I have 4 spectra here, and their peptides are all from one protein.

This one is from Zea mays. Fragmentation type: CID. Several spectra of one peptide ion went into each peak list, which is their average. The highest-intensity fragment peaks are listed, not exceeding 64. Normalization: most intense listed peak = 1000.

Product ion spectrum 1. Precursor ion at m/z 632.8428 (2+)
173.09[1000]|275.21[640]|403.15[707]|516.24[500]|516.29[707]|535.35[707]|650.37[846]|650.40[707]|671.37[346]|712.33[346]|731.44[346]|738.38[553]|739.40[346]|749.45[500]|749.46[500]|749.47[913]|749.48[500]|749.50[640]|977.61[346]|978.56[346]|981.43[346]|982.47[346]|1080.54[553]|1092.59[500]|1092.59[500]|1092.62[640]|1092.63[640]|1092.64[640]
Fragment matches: b2 = 173.09, y5 = 650.37, b4 = 403.15, y4 = 535.35, y2 = 275.21, b5 = 516.24, y6 = 749.46, y9 = 1092.59, b7-H2O = 712.33, y6-H2O = 731.44
Best hit: TADDIVDFIKK
Probability: 0.99

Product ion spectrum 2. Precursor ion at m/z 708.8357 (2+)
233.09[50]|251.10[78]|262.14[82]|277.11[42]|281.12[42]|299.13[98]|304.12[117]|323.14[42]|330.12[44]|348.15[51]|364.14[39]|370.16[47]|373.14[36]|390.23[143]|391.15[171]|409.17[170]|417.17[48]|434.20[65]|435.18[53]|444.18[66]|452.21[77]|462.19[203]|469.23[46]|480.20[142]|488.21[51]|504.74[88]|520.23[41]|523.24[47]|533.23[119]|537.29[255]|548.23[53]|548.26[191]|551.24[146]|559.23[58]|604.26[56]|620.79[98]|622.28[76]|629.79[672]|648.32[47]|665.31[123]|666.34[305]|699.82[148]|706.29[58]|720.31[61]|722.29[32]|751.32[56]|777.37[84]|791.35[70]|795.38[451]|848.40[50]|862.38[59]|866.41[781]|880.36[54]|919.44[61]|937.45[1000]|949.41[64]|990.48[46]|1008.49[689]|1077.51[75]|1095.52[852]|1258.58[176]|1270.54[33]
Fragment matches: y8 = 937.45, y10 = 1095.52, y7 = 866.41, y9 = 1008.49, y11²⁺ = 629.79, y6 = 795.38, y5 = 666.34, y4 = 537.29, b5-H2O = 462.19, y10²⁺ = 548.26, y11 = 1258.58, b4-H2O = 391.15, b4 = 409.17, p-H2O²⁺ = 699.82, b6 = 551.24, y3 = 390.23, b5 = 480.20, y12²⁺ = 665.31, b6-H2O = 533.23, b3-H2O = 304.12, y11-H2O²⁺ = 620.79, y9²⁺ = 504.74, y6-H2O = 777.37, y2 = 262.14, internal YS = 251.10, a5 = 452.21, b7 = 622.28, y10-H2O = 1077.51, y8-H2O = 919.44, b7-H2O = 604.26, b8 = 751.32, b9 = 880.36, internal YS-H2O = 233.09, y7-H2O = 848.40, y5-H2O = 648.32, a6 = 523.24, y8²⁺ = 469.23, y9-H2O = 990.48, internal AEE = 330.12, internal EF = 277.11, internal EFKD = 520.23, b12 = 1270.54
Best hit: SAYSAAAEEFKDK
Probability: 0.99

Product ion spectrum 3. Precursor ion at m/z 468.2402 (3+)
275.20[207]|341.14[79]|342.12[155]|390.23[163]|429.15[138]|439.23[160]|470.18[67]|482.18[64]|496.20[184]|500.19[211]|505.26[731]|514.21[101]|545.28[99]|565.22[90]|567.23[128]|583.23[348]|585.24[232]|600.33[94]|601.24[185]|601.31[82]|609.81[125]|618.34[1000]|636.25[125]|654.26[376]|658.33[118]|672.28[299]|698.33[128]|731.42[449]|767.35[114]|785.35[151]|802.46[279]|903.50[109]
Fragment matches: y5 = 618.34, y4 = 505.26, y6 = 731.42, b7-H2O = 654.26, b6-H2O = 583.23, b7 = 672.28, y7 = 802.46, internal PEDATA = 585.24, b5 = 500.19, y2 = 275.20, b6 = 601.24, y3 = 390.23, y12³⁺ = 439.23, internal PED = 342.12, b8 = 785.35, b4 = 429.15, y11²⁺ = 609.81, y12²⁺ = 658.33, b8-H2O = 767.35, y8 = 903.50, internal PEDAT = 514.21, y10²⁺ = 545.28, y5-H2O = 600.33, y5-NH3 = 601.31, b5-H2O = 482.18
Best hit: SPEDATALIDDKK
Probability: 0.99

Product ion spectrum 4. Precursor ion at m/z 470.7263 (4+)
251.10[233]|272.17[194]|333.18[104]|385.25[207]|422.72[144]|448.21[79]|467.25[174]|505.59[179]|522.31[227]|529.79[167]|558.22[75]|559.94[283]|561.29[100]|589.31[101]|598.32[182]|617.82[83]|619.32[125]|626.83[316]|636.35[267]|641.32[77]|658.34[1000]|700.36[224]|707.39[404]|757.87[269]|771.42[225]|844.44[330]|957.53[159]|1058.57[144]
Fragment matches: y6 = 707.39, y7 = 844.44, y11²⁺ = 626.83, y14³⁺ = 559.94, y13²⁺ = 757.87, y5 = 636.35, y4 = 522.31, y12²⁺ = 700.36, y3 = 385.25, y2 = 272.17, y10²⁺ = 598.32, y13³⁺ = 505.59, y12³⁺ = 467.25, y9²⁺ = 529.79, y8 = 957.53, y7²⁺ = 422.72, y9 = 1058.57, y5-NH3 = 619.32, y10-H2O²⁺ = 589.31, y11-H2O²⁺ = 617.82
Best hit: SDYDFGHTLHANHLPR
Probability: 0.99

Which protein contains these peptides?
Protein disulfide-isomerase (PDI, P52588).

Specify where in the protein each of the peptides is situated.
SPEDATALIDDKK (153-165), SDYDFGHTLHANHLPR (192-207), SAYSAAAEEFKDK (290-302), TADDIVDFIKK (472-482).

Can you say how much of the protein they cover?
53/513 residues (10%).